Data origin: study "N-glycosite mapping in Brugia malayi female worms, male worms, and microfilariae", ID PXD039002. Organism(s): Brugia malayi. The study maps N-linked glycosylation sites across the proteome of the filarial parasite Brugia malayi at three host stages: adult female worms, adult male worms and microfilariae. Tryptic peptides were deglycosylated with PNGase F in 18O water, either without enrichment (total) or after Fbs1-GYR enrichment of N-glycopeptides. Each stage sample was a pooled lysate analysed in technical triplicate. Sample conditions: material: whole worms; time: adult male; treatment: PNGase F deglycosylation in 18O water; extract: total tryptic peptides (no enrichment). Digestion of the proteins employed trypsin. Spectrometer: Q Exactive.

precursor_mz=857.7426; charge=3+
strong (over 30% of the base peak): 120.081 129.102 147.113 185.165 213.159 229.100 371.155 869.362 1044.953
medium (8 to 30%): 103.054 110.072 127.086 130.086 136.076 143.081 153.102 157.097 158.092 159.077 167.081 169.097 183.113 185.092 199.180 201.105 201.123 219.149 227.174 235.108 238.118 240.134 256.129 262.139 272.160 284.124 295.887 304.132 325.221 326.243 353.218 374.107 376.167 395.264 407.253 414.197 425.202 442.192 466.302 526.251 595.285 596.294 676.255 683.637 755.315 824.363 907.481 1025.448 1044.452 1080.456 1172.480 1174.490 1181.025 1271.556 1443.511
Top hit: VIISAPSADAPMFVM[Oxidation]GVNNDTYDK 99%
Molecular formula: C112H175N27O38S2 | Share of listed intensity explained: 79% | Observed mass: 2570.206 Da
Assignments: 120.081 [imm(F)], 129.102 [y1-H2O], 130.086 [y1-NH3], 136.076 [imm(Y)], 147.113 [y1], 157.097 [internal GV], 159.077 [internal SA], 167.081 [internal PS-H2O], 169.097 [internal AP], 183.113 [internal IS-H2O], 185.092 [internal PS], 185.165 [a2], 199.180 [internal II-CO], 201.105 [internal PM-CO], 201.123 [internal IS], 213.159 [b2], 227.174 [internal II], 229.100 [internal PM], 238.118 [internal SAP-H2O], 256.129 [internal SAP], 262.139 [y2], 272.160 [internal ISA], 284.124 [internal DAP], 304.132 [internal VM[Oxidation]G], 326.243 [b3], 371.155 [internal PSAD], 376.167 [internal PMF], 395.264 [b4-H2O], 425.202 [y3], 442.192 [internal PSADA], 466.302 [b5-H2O], 526.251 [y4], 755.315 [y6], 869.362 [y7], 907.481 [b10-H2O], 1025.448 [y9], 1044.452 [y19(2+)], 1044.953 [y19(2+) 13C], 1172.480 [y10], 1271.556 [y11]